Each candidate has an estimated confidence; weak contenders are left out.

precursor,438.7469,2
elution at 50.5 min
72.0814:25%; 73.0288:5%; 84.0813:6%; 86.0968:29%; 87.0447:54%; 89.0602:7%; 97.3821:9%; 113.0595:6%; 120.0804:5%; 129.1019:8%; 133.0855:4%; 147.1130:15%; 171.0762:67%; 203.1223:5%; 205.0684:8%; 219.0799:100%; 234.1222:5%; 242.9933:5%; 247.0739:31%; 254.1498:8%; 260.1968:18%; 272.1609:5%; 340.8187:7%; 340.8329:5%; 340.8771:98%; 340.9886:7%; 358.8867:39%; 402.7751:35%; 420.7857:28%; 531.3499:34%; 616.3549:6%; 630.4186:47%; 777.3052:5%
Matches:
* DMVGTLLK [98%]
PTMs: none
Formula: C38H69N9O12S
Theoretical neutral mass: 875.4786 Da
Error: +0.7 ppm
Matched intensity: 44%
Bonds covered: 4 of 7
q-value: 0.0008
Organism: Saccharomyces cerevisiae
Measured neutral mass: 875.479 Da
Identified fragments:
| m/z | ion |
|---|---|
| 72.0814 | immonium V |
| 84.0813 | immonium K-NH3 |
| 86.0968 | immonium L/I |
| 129.1019 | y1-H2O |
| 147.1130 | y1 |
| 219.0799 | a2 |
| 247.0739 | b2 |
| 254.1498 | internal GTL-H2O |
| 260.1968 | y2 |
| 272.1609 | internal GTL |
| 531.3499 | y5 |
| 630.4186 | y6 |

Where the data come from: The sample material stems from Saccharomyces cerevisiae. Sample conditions: strain: BY4741; material: cells; genotype: MAK3-protein A tagged; treatment: bait Mak3p (NatC); extract: IgG affinity purification of translating ribosomes (sel-TRAP). Proteins were digested with trypsin. Fragmentation was carried out by HCD, with Q Exactive as the instrument.